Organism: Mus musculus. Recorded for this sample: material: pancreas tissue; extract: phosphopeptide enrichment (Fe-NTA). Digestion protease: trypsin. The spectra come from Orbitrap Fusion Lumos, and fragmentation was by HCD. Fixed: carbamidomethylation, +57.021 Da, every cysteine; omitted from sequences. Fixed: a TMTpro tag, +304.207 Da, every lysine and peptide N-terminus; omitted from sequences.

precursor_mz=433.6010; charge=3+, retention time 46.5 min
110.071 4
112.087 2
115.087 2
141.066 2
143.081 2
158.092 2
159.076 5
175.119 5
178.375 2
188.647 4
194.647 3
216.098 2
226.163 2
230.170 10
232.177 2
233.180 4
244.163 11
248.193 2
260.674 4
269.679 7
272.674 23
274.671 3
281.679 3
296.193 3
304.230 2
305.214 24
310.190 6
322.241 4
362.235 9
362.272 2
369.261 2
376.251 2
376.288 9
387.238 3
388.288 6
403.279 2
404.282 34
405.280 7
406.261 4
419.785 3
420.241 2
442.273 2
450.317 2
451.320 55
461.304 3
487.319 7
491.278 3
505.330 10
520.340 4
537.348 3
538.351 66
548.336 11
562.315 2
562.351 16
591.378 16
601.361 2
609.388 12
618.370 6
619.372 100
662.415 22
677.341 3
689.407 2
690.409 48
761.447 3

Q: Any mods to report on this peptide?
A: No, there is none to report.

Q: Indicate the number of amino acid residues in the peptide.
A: A total of 8 residues.

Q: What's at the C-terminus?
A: K (lysine).

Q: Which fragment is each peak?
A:
  451.320 y1 +K
  226.163 y1²⁺
  538.351 y2 +S
  269.679 y2²⁺
  609.388 y3 +A
  404.282 b1 +V
  505.330 b2 +T
  562.351 b3 +G
  619.372 b4 +G
  690.409 b5 +A
  761.447 b6 +A
  520.340 y2-H2O
  260.674 y2-H2O²⁺
  591.378 y3-H2O
  296.193 y3-H2O²⁺
  662.415 y4-H2O
  487.319 b2-H2O
  601.361 b4-H2O
  376.288 a1
  115.087 internal-AA-CO
  141.066 internal-TG-H2O
  143.081 internal-AA
  159.076 internal-TG
  216.098 internal-TGG
  305.214 tag ion

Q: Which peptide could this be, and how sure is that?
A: VTGGAASK (confidence 0.99)

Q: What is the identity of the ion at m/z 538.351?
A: m/z 538.351 is identified as y2, representing the last 2 residues (SK), charge 1+.

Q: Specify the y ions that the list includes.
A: y1, y2 and y3.

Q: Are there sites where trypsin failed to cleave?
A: None present.

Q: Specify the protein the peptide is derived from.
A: Large ribosomal subunit protein uL29 (Rpl35, Q6ZWV7), residues 36 to 43.